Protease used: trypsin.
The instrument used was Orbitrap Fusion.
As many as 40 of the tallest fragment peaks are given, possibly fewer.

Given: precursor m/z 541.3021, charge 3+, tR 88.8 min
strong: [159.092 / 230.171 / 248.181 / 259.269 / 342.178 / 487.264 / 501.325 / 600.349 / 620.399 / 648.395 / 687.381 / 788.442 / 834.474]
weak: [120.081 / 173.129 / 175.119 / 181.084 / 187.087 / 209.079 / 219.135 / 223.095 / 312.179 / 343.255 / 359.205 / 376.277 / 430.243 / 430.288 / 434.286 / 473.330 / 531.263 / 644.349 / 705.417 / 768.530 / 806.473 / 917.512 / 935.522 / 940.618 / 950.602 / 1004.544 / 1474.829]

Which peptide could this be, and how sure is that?
[TMT6plex]-LSAFWTSLGAPSR 0.99

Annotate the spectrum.
648.40 [b4]; 487.26 [y5]; 501.33 [b3]; 159.09 [Imm-W]; 687.38 [y7]; 342.18 [y3-NH3]; 600.35 [y6]; 230.17 [intact tag]; 834.47 [b5]; 620.40 [a4]; 120.08 [Imm-F]; 430.29 [b2]; 359.21 [y3]; 806.47 [a5]; 1004.54 [b7-H2O]; 175.12 [y1]; 473.33 [a3]; 343.26 [b1]; 430.24 [y4]; 917.51 [b6-H2O]; 935.52 [b6]